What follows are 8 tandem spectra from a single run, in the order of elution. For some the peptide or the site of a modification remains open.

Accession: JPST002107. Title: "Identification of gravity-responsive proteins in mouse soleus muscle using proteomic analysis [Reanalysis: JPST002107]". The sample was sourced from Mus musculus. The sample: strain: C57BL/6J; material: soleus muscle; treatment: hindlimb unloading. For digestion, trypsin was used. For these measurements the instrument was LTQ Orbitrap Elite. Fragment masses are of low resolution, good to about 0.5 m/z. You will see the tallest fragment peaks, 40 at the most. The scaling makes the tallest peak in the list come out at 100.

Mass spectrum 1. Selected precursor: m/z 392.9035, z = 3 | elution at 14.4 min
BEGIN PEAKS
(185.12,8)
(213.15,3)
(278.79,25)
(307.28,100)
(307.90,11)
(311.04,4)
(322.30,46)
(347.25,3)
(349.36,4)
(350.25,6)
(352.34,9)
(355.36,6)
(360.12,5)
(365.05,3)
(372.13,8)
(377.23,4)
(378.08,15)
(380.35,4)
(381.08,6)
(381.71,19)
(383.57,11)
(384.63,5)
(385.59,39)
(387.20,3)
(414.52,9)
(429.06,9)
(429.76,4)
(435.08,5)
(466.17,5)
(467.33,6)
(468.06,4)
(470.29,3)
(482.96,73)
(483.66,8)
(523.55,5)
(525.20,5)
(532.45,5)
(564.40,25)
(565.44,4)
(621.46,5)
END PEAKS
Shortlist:
1. LVHVDK[Carbamidomethyl]RPR, 35%
2. LVHVD[Carbamidomethyl]KRPR, 20%
3. LVH[Carbamidomethyl]VDKRPR, 10%
The peaks do not settle the modification site.
Precursor neutral mass: 1175.689 Da
Assigned peaks (first sequence):
185.12	a2
213.15	b2
307.28	y4(2+)
322.30	a3 or y7(3+)
350.25	b3
414.52	y6(2+)
482.96	y7(2+)
532.45	y8(2+)
564.40	b5
565.44	b5 iso1

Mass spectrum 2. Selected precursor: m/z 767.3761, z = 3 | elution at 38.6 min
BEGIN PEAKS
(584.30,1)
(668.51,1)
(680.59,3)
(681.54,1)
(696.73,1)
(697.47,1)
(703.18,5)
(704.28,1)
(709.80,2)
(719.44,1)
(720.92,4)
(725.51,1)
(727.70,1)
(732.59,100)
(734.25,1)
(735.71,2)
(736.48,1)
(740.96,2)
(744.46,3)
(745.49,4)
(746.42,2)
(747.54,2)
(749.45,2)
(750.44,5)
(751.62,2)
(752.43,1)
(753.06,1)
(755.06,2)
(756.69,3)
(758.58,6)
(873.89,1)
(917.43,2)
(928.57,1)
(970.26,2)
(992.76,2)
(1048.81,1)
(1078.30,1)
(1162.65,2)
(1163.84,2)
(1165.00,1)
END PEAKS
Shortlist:
1. KK[Carbamidomethyl]MEGDLNEMEIQLSHANR, 10%
2. K[Carbamidomethyl]KMEGDLNEMEIQLSHANR, 10%
3. KKM[Carbamidomethyl]EGDLNEMEIQLSHANR, 10%
4. [Carbamidomethyl]-KKMEGDLNEMEIQLSHANR, 5%
The peaks do not settle the modification site.
Precursor neutral mass: 2299.106 Da
Assigned peaks (first sequence): -

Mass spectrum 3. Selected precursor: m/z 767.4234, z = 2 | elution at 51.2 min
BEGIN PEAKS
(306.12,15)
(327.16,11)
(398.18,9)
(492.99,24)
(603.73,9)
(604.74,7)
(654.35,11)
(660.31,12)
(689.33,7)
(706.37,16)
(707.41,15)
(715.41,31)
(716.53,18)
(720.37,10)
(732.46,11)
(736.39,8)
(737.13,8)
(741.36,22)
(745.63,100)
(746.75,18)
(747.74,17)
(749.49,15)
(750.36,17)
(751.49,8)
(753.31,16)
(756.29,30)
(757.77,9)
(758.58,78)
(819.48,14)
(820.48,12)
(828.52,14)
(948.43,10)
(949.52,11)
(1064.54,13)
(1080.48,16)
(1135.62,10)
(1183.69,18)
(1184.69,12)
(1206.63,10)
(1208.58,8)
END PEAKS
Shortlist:
1. [Carbamidomethyl]-YLSERIPTLQTR, 40%
Precursor neutral mass: 1532.832 Da
Assigned peaks:
306.12	a2
492.99	y8(2+)
689.33	b5-NH3
706.37	b5
715.41	y6
716.53	y6 iso1
758.58	parent-H2O(2+)
819.48	b6
828.52	y7
1183.69	y10-NH3
1184.69	y10-NH3 iso1

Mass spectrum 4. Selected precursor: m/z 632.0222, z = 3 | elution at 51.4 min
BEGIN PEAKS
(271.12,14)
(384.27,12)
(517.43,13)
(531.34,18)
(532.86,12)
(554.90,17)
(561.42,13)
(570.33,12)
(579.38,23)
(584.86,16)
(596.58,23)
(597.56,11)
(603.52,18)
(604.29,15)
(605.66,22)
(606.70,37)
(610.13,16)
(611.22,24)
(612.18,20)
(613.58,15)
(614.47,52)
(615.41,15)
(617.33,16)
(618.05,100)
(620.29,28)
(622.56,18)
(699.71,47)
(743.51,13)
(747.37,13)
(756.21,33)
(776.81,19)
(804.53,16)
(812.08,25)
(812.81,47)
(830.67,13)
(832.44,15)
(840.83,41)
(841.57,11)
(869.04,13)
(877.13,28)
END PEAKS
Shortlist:
1. [Carbamyl]-VQLLHSQNTSLINQKK, 35%
Precursor neutral mass: 1893.045 Da
Assigned peaks:
271.12	b2
384.27	b3
517.43	y4
532.86	b9(2+)
584.86	y15(3+)
617.33	b5-NH3
699.71	y12(2+)
743.51	y6
756.21	y13(2+)
812.81	y14(2+)
830.67	y7
832.44	b7-NH3

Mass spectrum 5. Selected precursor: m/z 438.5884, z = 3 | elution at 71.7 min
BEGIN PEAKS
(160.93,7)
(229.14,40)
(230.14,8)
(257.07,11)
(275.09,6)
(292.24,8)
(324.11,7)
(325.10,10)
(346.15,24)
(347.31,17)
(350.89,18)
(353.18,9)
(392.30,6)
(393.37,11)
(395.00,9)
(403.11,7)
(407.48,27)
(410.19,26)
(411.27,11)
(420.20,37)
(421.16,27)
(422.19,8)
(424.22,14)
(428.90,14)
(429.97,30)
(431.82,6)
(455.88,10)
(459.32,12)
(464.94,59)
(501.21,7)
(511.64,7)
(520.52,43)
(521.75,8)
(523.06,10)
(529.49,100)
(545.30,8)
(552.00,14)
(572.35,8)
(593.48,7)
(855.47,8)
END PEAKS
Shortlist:
1. C[Pyro-carbamidomethyl]IEDLKLLAKK, 75%
Precursor neutral mass: 1312.743 Da
Assigned peaks:
229.14	a2
257.07	b2
275.09	y2
346.15	y3
350.89	y6(2+)
407.48	y7(2+)
455.88	y8-H2O(2+)
459.32	y4
464.94	y8(2+)
501.21	b4
520.52	b9(2+)
529.49	y9(2+)
572.35	y5
855.47	b7

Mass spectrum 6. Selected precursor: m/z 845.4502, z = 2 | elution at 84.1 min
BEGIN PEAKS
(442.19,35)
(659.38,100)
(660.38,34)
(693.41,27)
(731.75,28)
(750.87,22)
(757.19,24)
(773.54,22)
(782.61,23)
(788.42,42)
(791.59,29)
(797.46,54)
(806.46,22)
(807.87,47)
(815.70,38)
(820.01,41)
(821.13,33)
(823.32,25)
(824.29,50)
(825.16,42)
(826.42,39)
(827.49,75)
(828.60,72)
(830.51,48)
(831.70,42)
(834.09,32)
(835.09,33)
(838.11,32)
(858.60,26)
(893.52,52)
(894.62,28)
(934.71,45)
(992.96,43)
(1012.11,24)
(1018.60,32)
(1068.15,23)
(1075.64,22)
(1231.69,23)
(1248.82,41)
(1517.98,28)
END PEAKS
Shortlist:
1. [Carbamyl]-GQNVQQVSYAIGALAK, 35%
Precursor neutral mass: 1688.886 Da
Assigned peaks:
442.19	b4
731.75	y14(2+)
797.46	b7
806.46	y8
893.52	y9
894.62	y9 iso1
1231.69	b11
1248.82	y12

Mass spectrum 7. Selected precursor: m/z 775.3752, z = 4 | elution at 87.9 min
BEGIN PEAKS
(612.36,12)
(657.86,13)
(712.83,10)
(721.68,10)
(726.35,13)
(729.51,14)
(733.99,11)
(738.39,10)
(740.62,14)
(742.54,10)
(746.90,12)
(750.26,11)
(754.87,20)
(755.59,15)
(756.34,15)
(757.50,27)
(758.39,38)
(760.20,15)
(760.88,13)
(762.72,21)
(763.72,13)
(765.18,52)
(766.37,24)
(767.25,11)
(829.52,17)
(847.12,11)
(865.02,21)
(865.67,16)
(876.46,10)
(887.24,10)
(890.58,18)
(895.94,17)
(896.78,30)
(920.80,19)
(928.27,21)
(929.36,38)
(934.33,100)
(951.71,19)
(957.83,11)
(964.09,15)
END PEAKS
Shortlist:
1. K[Carbamyl]QIDQEKSELQASLEEAEASLEHEEGK, 15%
2. KQIDQEK[Carbamyl]SELQASLEEAEASLEHEEGK, 10%
3. [Carbamyl]-KQIDQEKSELQASLEEAEASLEHEEGK, 5%
The peaks do not settle the modification site.
Precursor neutral mass: 3097.472 Da
Assigned peaks (first sequence):
729.51	y13(2+) or y20(3+)
765.18	b13(2+)
829.52	y15(2+)
865.02	y16(2+)
929.36	y17(2+)

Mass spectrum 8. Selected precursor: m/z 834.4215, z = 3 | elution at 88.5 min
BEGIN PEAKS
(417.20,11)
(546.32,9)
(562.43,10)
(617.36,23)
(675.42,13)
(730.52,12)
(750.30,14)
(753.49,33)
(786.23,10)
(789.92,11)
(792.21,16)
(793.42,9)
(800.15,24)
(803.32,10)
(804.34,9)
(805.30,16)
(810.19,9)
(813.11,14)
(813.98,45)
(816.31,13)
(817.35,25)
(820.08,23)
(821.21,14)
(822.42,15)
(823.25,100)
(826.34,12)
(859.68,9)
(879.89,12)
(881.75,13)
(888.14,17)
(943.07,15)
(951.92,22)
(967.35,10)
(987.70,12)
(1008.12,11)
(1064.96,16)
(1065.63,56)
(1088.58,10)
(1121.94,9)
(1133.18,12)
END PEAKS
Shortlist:
1. ENKNLQQ[Deamidated]EISDLTEQIAEGGKR, 45%
2. ENKN[Deamidated]LQQEISDLTEQIAEGGKR, 20%
3. EN[Deamidated]KNLQQEISDLTEQIAEGGKR, 15%
4. ENKNLQ[Deamidated]QEISDLTEQIAEGGKR, 10%
The peaks do not settle the modification site.
Precursor neutral mass: 2500.243 Da
Assigned peaks (first sequence):
417.20	y4
546.32	y5
617.36	y6
730.52	y7
753.49	y20(3+)
822.42	b14(2+)
888.14	y16(2+)
943.07	b16(2+) or y17-H2O(2+)
951.92	y17(2+)
987.70	y9
1065.63	y19(2+)
1088.58	y10